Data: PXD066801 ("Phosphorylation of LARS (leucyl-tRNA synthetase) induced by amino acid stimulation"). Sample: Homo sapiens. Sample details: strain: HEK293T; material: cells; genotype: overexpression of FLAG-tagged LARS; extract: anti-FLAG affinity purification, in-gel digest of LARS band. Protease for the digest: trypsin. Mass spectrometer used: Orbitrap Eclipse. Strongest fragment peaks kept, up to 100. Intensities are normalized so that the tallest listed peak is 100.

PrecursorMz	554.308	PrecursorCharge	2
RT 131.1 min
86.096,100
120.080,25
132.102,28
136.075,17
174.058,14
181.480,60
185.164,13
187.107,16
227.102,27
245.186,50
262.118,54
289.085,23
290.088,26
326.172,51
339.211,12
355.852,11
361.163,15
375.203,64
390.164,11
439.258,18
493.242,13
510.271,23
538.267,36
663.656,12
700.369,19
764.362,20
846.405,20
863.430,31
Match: FNLYPEVIL, 99%
Modified residues: none
Elemental formula: C55H82N10O14
Monoisotopic mass: 1106.6012 Da
Matched intensity: 71%
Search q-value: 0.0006
Source protein: Protein C-mannosyl-transferase DPY19L1 (DPY19L1, Q2PZI1)
Protein positions: 105-113
Organism: Homo sapiens
Neutral mass: 1106.601 Da
Order not shown by the fragments: F1-N2, P5-E6
Identified fragments: 86.096: immonium L/I | 120.080: immonium F | 132.102: y1 | 136.075: immonium Y | 227.102: internal PE | 245.186: y2 | 262.118: b2 | 326.172: internal PEV | 375.203: b3 | 390.164: internal YPE | 439.258: internal PEVI | 510.271: a4 | 538.267: b4 | 764.362: b6 | 846.405: b7-17 | 863.430: b7